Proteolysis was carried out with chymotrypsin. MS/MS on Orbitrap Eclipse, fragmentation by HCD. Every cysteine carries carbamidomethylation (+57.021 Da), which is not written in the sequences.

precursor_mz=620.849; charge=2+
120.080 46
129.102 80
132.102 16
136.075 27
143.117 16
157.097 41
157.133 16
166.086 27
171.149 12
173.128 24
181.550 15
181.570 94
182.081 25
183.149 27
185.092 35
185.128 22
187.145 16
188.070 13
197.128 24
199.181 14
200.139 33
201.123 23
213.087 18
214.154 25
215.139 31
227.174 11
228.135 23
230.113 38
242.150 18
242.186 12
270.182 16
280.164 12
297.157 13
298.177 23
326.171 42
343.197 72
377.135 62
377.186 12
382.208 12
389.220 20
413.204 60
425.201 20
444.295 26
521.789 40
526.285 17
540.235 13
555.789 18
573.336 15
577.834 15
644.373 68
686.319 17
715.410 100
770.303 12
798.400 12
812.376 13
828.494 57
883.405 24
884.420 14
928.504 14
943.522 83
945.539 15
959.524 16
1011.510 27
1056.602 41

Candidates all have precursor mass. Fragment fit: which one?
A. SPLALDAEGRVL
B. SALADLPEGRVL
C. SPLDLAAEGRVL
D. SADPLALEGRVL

Best fit: C

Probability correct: 99%
Annotation: 132.10 y1 | 444.30 y4 | 573.34 y5 | 644.37 y6 | 715.41 y7 | 828.49 y8 | 943.52 y9 | 1056.60 y10 | 185.09 b2 | 298.18 b3 | 413.20 b4 | 526.29 b5 | 280.16 b3-H2O | 157.10 a2 | 270.18 a3 | 326.17 internal-PLD